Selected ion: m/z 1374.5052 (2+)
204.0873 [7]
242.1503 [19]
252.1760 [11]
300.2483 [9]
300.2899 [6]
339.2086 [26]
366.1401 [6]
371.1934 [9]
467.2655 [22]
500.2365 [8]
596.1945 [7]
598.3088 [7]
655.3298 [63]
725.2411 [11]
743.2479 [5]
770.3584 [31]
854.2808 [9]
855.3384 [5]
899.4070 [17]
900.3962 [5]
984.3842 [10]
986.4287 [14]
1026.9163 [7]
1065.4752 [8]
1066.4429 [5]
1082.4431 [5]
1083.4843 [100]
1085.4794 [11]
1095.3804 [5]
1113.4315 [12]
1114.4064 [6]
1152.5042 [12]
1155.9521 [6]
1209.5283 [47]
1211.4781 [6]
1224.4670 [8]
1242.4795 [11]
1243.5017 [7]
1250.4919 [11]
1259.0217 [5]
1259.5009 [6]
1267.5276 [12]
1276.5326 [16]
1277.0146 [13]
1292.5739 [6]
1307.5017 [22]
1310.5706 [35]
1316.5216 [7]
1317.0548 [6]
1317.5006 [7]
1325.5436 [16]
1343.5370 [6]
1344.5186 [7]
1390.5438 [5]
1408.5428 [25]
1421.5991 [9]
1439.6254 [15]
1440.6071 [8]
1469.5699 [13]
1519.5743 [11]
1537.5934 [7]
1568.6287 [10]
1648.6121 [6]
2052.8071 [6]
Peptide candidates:
1. LQEEGGGS[Phospho]DEEETGS[Phospho]PSEDGMQSAR[Label:13C(6)] (prob. 99%)
Mods: phosphorylation on S8, phosphorylation on S15 and a heavy SILAC label on R25; Theoretical neutral mass: 2746.9886 Da; Precursor error: +2.6 ppm; Share of listed intensity explained: 67%; Taxon: Homo sapiens; Neutral mass: 2746.996 Da; Order not fixed by the main ion series: L1-Q2, G5-E11, A24-R25
Fragment matches:
b2	242.1503
y2	252.1760
y3	339.2086
b3	371.1934
y4	467.2655
b4	500.2365
y5	598.3088
y6	655.3298
y7	770.3584
y8	899.4070
b10-H3PO4	984.3842
y9	986.4287
y10-H2O	1065.4752
y10	1083.4843
b11-H3PO4	1113.4315
y11-H3PO4	1152.5042
y12-H3PO4	1209.5283
b12-H3PO4	1242.4795
y11	1250.4919
y12	1307.5017
y13-H3PO4	1310.5706
b13-H3PO4	1343.5370
y13-H2O	1390.5438
y13	1408.5428
y14-H3PO4	1439.6254
y14-H2O	1519.5743
y14	1537.5934
y15-H2O	1648.6121

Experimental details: Taxon: Homo sapiens. Sample conditions: strain: Jurkat (CD22BBz CAR clone) co-incubated with NALM6; material: cells; time: 15 min co-incubation; extract: phosphopeptides (TiO2 and Fe-NTA enrichment); fraction: high pH fraction 5. The proteins had been digested by trypsin. Fragment spectra were generated by HCD and measured on Q Exactive HF-X.